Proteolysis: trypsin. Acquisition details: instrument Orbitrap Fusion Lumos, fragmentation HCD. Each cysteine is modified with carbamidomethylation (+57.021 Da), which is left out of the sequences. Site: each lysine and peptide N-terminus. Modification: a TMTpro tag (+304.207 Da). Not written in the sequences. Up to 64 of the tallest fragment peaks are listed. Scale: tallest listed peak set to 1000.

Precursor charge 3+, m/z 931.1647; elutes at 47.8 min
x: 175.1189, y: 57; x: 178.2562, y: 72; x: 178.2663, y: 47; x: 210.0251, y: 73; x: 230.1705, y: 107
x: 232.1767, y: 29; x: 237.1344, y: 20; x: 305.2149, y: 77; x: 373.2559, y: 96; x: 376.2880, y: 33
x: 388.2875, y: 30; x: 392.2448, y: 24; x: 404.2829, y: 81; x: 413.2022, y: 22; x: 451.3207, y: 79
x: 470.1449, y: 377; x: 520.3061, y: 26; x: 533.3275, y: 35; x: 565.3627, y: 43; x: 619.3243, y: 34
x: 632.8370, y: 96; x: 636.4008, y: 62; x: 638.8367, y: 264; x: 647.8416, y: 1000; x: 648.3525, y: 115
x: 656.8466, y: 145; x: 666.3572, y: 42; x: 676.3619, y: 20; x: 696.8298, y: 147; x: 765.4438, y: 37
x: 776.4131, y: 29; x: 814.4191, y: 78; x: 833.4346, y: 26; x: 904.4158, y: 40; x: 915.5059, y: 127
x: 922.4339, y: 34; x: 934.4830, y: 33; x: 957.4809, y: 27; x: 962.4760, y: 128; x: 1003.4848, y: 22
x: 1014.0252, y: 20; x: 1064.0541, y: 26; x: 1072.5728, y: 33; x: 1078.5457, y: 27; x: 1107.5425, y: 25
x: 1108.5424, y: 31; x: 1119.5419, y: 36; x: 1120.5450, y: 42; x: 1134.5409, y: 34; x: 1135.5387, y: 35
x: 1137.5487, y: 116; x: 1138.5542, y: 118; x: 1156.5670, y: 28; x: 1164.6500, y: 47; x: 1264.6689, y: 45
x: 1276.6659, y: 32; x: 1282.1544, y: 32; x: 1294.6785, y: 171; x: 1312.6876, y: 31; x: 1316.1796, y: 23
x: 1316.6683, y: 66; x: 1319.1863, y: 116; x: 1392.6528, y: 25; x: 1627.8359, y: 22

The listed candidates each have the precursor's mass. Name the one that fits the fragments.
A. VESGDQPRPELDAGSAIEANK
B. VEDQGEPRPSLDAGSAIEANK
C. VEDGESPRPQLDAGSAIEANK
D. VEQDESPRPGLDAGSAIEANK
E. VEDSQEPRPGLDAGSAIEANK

Option B.

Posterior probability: 0.99
Identified fragments:
| m/z | ion |
|---|---|
| 451.3207 | y1 |
| 565.3627 | y2 |
| 636.4008 | y3 |
| 765.4438 | y4 |
| 1164.6500 | y9 |
| 915.5059 | y15 2+ |
| 1072.5728 | y18 2+ |
| 404.2829 | b1 |
| 533.3275 | b2 |
| 648.3525 | b3 |
| 776.4131 | b4 |
| 833.4346 | b5 |
| 962.4760 | b6 |
| 1312.6876 | b9 |
| 656.8466 | b9 2+ |
| 1627.8359 | b12 |
| 814.4191 | b12 2+ |
| 957.4809 | b16 2+ |
| 1014.0252 | b17 2+ |
| 1078.5457 | b18 2+ |
| 1064.0541 | y18-NH3 2+ |
| 1294.6785 | b9-H2O |
| 647.8416 | b9-H2O 2+ |
| 376.2880 | a1 |
| 934.4830 | a6 |
| 413.2022 | int(PSLD) |
| 666.3572 | int(PRPSLD) |
| 305.2149 | intact tag |